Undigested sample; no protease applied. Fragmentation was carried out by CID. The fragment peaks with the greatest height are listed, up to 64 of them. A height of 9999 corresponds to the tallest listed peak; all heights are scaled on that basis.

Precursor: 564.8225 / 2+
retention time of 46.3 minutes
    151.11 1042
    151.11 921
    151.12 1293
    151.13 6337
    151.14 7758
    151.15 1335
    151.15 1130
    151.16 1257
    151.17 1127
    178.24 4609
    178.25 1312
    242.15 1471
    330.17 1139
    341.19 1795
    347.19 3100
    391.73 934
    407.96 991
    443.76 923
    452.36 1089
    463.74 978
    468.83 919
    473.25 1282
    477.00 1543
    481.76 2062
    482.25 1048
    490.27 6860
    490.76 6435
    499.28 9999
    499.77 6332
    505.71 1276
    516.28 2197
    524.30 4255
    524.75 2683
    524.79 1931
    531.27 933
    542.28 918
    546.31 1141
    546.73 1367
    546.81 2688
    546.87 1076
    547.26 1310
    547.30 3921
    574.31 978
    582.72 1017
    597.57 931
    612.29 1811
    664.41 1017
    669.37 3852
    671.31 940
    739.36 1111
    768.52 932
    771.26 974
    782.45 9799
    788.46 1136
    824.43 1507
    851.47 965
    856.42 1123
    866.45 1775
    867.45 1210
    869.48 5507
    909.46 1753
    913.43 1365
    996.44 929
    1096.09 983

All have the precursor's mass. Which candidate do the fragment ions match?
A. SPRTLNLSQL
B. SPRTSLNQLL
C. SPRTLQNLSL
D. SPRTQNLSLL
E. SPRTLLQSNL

Answer A: SPRTLNLSQL.

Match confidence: secure, 99%
Matched peaks: y(2)-H2O 242.15 | y(3)-NH3 330.17 | b(3) 341.19 | y(3) 347.19 | b(7)++ 391.73 | b(9)-H2O++ 490.27 | b(9)-NH3++ 490.76 | b(9)++ 499.28 | y(5) 574.31 | b(6) 669.37 | b(7) 782.45 | y(7) 788.46 | b(8)-H2O 851.47 | b(8) 869.48